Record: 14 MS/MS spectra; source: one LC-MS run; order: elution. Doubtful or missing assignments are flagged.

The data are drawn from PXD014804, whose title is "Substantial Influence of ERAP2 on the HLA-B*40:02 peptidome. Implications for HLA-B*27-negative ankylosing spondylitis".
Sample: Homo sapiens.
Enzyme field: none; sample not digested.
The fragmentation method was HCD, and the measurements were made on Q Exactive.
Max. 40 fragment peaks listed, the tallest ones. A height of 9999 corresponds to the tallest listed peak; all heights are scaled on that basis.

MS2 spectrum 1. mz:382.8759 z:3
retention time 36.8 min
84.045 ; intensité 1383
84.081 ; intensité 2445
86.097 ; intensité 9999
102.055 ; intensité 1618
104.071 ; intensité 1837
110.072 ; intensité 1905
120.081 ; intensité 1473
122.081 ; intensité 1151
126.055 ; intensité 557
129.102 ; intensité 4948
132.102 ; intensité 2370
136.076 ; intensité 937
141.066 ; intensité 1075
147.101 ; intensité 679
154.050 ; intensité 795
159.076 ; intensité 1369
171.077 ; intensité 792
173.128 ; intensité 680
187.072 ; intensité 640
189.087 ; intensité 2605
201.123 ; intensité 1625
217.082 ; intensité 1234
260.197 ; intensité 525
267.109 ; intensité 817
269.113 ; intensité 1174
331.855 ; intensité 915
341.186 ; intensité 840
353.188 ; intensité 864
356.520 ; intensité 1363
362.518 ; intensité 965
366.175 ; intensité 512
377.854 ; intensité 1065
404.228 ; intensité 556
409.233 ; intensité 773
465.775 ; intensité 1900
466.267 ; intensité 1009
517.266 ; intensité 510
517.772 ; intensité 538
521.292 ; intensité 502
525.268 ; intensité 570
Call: SELKEHYKI (80%); else something else (20%)
Peak annotations:
imm E-18	84.045
imm K-17	84.081
imm L/I	86.097
imm E	102.055
imm H	110.072
y1	132.102
imm Y	136.076
a2	189.087
b2	217.082
y2	260.197
y6^2	409.233
y7^2	465.775
y8-18^2	521.292

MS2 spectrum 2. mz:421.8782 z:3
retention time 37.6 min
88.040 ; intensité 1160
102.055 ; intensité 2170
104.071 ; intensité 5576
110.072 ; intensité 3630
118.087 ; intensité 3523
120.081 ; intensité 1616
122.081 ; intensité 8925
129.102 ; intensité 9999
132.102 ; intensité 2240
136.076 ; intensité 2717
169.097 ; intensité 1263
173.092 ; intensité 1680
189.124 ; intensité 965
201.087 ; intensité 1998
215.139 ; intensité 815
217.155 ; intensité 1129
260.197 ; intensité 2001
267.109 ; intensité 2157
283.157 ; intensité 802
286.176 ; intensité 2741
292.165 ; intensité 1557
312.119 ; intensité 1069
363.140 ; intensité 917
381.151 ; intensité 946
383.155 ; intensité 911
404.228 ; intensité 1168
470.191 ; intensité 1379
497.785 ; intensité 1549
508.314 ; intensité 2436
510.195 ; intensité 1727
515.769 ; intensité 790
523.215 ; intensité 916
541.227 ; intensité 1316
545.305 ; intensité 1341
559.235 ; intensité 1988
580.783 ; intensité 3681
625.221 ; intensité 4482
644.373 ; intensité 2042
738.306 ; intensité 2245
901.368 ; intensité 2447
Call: no confident match

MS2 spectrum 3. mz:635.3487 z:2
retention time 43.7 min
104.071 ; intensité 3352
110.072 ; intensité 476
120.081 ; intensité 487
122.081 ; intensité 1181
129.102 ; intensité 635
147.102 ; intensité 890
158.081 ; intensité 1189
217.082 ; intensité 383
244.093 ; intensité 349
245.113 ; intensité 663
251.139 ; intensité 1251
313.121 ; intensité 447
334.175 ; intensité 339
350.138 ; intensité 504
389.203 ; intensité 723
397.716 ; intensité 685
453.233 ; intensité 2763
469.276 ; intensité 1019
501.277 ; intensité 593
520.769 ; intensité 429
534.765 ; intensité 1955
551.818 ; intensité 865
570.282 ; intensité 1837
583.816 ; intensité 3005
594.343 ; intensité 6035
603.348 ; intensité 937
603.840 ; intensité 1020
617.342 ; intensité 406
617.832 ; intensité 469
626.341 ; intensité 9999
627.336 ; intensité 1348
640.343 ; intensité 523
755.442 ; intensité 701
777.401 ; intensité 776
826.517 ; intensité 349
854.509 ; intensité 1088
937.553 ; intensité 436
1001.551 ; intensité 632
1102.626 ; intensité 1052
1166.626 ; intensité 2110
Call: no reliable match

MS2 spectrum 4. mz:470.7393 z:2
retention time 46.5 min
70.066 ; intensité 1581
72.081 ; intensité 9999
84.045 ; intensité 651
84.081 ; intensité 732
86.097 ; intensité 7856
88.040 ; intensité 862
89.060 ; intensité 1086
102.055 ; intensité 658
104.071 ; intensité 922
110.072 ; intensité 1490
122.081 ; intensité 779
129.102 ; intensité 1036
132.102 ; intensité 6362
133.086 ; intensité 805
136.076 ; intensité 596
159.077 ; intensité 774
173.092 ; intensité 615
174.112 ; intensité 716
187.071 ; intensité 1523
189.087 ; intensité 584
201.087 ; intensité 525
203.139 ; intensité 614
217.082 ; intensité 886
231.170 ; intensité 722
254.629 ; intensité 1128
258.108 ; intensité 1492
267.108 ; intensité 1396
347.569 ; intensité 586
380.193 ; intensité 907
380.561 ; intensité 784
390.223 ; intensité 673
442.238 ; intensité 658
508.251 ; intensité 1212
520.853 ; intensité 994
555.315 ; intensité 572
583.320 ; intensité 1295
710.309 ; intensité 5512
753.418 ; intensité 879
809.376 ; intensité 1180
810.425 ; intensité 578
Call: unassigned

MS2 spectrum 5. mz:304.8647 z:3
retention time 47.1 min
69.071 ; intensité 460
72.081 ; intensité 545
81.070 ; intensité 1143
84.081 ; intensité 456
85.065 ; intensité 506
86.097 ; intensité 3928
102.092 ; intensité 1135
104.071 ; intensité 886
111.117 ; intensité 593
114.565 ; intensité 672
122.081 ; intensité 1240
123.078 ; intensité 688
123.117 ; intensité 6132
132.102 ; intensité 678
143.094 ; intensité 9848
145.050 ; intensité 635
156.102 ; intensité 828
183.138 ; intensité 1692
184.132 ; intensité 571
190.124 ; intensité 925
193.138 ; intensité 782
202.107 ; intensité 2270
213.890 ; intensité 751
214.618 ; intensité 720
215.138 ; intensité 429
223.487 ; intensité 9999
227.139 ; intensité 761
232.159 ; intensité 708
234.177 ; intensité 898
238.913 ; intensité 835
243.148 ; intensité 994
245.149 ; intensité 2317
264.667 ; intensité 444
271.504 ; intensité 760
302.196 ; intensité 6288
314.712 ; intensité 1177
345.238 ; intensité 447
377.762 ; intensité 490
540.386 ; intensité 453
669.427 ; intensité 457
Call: no peptide assigned

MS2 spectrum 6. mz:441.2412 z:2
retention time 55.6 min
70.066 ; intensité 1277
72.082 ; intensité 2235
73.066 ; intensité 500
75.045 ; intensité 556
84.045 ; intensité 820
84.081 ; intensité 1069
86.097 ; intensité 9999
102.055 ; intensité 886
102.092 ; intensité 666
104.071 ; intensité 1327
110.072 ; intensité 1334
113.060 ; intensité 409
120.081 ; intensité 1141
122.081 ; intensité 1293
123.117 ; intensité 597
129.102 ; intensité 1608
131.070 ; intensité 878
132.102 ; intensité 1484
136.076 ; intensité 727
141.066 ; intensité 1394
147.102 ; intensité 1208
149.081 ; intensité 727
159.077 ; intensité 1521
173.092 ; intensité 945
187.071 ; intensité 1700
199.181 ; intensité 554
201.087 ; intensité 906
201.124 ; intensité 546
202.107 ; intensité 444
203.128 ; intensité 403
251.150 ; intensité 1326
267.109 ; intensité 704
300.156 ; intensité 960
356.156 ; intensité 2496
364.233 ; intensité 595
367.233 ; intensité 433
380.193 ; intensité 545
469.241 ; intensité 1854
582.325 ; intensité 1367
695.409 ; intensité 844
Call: ADLLIHEA (50%); else ADILAHEI (35%); else something else (15%)
More than one peptide fits the precursor and some of the fragments.
Peak annotations for the first candidate:
imm E-18	84.045
imm L/I	86.097
imm E	102.055
imm H	110.072
a2	159.077
b2	187.071
y2-18	201.087
int IH	251.150
int HE	267.109
b3	300.156
y3	356.156
int LIH	364.233
int IHE	380.193
y4	469.241
y5	582.325
y6	695.409

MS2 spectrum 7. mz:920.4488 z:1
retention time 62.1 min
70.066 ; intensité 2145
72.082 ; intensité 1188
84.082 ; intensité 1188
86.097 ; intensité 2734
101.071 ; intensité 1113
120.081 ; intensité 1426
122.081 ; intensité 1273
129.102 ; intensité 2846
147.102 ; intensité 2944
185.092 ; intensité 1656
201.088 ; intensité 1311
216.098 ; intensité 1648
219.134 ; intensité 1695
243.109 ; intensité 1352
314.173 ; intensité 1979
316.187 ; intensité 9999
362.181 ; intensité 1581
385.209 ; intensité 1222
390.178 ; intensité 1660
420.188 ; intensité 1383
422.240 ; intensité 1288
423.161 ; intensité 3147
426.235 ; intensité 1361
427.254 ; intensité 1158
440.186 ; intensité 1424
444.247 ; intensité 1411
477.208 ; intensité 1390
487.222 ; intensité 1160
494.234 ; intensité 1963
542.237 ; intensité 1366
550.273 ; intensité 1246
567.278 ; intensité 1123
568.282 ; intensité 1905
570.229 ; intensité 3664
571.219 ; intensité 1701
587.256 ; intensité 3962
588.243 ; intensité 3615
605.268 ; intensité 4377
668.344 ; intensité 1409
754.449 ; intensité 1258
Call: GQGFSQPSL (95%)
Modified residues: none; Elemental formula: C40H61N11O14; Intensity explained: 54%; Taxon: Homo sapiens; Order taken from the database: G1-G3, S8-L9
Peak annotations:
imm P	70.066
imm L/I	86.097
imm Q	101.071
imm F	120.081
int PS	185.092
int SQ	216.098
y2	219.134
b3	243.109
y3	316.187
a4	362.181
b4	390.178
int QGFS	420.188
y4-18	426.235
y4	444.247
b5	477.208
b6-18	587.256
b6-17	588.243
b6	605.268

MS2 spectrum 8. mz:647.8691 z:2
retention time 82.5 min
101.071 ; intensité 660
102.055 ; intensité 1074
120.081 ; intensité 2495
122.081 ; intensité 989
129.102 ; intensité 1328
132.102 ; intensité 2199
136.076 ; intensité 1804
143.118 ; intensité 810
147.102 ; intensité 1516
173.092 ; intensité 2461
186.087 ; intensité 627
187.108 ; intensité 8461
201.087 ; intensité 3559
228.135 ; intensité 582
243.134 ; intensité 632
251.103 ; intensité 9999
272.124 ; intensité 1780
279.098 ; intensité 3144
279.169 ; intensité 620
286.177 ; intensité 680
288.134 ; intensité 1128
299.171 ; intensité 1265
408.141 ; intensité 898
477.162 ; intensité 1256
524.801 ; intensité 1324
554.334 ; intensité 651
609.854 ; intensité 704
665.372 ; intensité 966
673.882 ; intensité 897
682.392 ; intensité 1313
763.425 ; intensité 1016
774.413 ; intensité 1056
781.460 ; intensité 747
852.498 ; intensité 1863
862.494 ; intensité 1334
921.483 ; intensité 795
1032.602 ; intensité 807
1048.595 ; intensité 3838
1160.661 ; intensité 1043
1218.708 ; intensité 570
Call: unidentified

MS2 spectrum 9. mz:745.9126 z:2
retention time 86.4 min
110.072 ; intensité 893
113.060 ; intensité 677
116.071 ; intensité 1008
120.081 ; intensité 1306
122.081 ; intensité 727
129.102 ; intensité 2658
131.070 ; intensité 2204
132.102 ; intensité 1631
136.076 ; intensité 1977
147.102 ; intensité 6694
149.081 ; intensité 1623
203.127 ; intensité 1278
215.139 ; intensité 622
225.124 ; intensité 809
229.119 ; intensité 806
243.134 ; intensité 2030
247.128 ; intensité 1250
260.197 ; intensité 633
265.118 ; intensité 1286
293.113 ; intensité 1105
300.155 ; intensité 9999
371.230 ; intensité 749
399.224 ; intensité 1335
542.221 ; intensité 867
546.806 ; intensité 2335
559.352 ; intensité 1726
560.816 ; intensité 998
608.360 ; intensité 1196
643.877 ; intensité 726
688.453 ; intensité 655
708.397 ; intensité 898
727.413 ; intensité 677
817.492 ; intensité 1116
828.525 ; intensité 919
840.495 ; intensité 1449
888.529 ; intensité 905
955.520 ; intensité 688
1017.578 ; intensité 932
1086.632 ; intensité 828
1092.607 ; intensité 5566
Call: [+42.0106]-SIGVPIKVLHEAEG (98%)
Modified residues: acetylation on the N-terminus; Elemental formula: C67H111N17O21; Intensity explained: 44%; Taxon: Homo sapiens; Order taken from the database: S1-I2, P5-L9, H10-E11
Peak annotations:
imm H	110.072
a2	215.139
b2-18	225.124
b2	243.134
b3	300.155
a4	371.230
b4	399.224
y5	542.221
y10^2	546.806
b11^2	608.360
b12^2	643.877
int PIKVLH	688.453
b13^2	708.397
y10	1092.607

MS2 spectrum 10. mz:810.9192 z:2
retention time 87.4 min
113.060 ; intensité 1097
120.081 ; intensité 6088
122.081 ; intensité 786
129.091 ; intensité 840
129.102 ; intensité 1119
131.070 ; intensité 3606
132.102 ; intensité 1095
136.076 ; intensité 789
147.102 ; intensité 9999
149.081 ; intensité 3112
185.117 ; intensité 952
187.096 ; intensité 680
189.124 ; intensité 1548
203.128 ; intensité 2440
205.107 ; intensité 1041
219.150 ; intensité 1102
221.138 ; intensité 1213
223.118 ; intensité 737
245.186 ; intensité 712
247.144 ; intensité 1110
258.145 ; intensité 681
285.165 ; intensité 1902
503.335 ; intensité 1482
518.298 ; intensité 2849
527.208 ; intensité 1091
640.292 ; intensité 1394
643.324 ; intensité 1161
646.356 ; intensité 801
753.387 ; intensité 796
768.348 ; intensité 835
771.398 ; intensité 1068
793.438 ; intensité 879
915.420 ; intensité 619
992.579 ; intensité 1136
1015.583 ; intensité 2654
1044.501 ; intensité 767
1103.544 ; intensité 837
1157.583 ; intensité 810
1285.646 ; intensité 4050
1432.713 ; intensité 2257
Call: KEFLPEGQDIGAFVA (90%)
Modified residues: none; Elemental formula: C75H113N17O23; Intensity explained: 35%; Taxon: Homo sapiens; Order taken from the database: K1-E2, F3-L4, P5-D9, G11-A12, V14-A15
Peak annotations:
imm F	120.081
y2	189.124
b2	258.145
b4	518.298
int PEGQD	527.208
int PEGQDI	640.292
b12^2	643.324
b9	1044.501
y11	1103.544
b10	1157.583
b12	1285.646
b13	1432.713

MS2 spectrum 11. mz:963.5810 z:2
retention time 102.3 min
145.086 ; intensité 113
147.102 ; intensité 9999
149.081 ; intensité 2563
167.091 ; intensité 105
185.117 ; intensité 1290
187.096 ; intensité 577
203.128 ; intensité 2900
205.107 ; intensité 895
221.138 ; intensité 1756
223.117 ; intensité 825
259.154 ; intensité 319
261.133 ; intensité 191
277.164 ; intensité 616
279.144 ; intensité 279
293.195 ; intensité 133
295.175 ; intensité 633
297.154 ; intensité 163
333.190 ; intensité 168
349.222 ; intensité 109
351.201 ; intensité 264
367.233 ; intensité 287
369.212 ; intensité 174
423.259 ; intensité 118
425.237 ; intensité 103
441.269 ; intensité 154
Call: no confident match

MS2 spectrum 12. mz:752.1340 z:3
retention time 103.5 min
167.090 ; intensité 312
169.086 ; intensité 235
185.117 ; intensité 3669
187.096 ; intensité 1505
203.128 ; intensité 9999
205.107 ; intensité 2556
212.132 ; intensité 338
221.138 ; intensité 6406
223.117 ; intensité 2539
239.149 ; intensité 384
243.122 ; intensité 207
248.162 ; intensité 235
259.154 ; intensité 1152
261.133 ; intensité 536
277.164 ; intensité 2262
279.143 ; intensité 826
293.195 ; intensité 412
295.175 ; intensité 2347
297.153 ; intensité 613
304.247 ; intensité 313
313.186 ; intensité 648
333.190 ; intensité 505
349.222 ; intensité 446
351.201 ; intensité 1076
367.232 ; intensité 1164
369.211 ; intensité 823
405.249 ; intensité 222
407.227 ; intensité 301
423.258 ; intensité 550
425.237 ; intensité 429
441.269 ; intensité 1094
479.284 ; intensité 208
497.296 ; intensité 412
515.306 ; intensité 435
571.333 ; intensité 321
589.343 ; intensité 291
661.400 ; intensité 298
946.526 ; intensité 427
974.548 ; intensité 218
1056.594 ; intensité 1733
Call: not identified

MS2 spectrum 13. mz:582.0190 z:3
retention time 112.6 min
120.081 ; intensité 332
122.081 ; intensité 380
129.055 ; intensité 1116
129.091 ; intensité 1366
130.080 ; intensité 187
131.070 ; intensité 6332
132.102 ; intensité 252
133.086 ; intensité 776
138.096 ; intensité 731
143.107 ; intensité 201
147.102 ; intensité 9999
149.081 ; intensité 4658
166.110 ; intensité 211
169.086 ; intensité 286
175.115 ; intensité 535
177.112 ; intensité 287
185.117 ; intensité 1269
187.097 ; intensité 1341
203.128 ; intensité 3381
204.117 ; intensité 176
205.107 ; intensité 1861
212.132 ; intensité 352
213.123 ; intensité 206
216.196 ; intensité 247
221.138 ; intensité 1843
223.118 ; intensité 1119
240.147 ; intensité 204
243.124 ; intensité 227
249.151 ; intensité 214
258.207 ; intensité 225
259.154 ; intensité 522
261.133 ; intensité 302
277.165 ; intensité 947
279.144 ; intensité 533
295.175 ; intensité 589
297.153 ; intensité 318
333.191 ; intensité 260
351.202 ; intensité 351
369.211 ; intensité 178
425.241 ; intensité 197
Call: no confident match

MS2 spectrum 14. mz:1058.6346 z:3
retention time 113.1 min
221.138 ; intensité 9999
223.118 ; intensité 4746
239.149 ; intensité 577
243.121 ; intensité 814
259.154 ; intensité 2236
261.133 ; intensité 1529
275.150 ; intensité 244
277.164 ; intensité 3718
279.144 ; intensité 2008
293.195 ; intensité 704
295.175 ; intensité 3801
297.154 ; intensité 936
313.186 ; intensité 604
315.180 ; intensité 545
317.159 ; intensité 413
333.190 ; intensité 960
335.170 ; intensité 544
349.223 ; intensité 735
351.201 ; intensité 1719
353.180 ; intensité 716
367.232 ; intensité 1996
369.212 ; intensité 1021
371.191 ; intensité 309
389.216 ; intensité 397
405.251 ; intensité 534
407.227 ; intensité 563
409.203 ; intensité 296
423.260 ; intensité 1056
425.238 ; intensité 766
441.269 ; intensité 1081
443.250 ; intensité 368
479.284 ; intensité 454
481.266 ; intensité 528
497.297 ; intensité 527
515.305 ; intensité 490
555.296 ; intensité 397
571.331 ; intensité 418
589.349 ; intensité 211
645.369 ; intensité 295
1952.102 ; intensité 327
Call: unassigned